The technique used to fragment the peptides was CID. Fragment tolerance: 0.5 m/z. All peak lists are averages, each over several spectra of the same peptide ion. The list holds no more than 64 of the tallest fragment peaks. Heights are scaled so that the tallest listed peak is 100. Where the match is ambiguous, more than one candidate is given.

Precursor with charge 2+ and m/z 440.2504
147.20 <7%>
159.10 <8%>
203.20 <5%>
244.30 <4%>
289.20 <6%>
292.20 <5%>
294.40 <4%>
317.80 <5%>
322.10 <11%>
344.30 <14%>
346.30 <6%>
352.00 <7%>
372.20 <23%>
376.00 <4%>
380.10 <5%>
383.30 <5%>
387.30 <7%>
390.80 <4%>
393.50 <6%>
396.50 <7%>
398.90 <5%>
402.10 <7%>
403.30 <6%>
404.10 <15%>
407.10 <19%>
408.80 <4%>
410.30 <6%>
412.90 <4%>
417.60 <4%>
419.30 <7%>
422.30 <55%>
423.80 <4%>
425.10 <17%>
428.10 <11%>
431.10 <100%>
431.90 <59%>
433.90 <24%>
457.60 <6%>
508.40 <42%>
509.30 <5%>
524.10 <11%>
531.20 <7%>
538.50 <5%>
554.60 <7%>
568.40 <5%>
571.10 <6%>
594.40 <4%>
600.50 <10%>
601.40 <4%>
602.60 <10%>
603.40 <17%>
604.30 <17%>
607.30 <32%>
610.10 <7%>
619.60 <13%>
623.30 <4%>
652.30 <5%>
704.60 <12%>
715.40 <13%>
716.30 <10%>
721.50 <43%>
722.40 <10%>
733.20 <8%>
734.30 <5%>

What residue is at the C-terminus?
Lysine, written K.

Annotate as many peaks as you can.
147.20 y1 +K; 407.10 y3 +FL; 508.40 y4 +T; 607.30 y5 +V; 721.50 y6 +N; 159.10 b2 +TG; 372.20 b4 +NV; 603.40 b6-NH3; 715.40 b7-H2O; 431.10 prec-H2O²⁺; 509.30 y4 13C; 722.40 y6 13C

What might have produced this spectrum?
TGNVTFLK
Reliability: 0.98